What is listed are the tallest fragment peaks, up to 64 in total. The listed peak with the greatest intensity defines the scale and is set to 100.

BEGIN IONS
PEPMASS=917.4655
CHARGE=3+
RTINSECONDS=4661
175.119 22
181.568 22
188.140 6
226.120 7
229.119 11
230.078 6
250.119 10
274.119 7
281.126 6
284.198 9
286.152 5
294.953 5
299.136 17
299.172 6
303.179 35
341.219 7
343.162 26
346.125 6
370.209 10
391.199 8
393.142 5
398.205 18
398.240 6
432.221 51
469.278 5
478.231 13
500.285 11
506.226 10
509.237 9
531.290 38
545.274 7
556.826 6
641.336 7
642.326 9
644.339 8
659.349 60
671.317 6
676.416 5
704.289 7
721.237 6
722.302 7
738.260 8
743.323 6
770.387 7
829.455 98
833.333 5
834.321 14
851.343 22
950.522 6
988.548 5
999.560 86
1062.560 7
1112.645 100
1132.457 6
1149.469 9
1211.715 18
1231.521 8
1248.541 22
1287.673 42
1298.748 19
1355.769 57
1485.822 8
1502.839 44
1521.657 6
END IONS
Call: IDNYSEEPSNVFGSVLK(ac)K(ac)QVEQR
Match confidence: good
Elemental formula: C120H188N32O42 | Explained intensity: 84% | Organism: Saccharomyces cerevisiae
Fragment annotation: 175.119 (y1), 303.179 (y2), 432.221 (y3), 531.290 (y4), 659.349 (y5), 829.455 (y6), 999.560 (y7), 500.285 (y7^2+), 1112.645 (y8), 556.826 (y8^2+), 1211.715 (y9), 1298.748 (y10), 1355.769 (y11), 1502.839 (y12), 950.522 (y16^2+), 229.119 (b2), 343.162 (b3), 506.226 (b4), 722.302 (b6), 851.343 (b7), 1149.469 (b10), 1248.541 (b11), 286.152 (y2-NH3), 641.336 (y5-H2O), 642.326 (y5-NH3), 1485.822 (y12-NH3), 704.289 (b6-H2O), 833.333 (b7-H2O), 834.321 (b7-NH3), 1231.521 (b11-NH3), 1521.657 (b14-H2O), 478.231 (a4), 230.078 (int DN), 281.126 (int PSN-H2O), 284.198 (int LK(ac)), 299.136 (int PSN), 299.172 (int K(ac)Q), 341.219 (int K(ac)K(ac)), 346.125 (int SEE), 391.199 (int VFGS), 393.142 (int DNY), 398.205 (int PSNV), 398.240 (int K(ac)QV), 469.278 (int K(ac)K(ac)Q), 545.274 (int PSNVF)

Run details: Sample species: Saccharomyces cerevisiae. Recorded for this sample: material: cells; medium: medium lacking leucine and uracil. The protease here was trypsin. Tandem mass spectra were obtained on Orbitrap Eclipse by means of HCD fragmentation.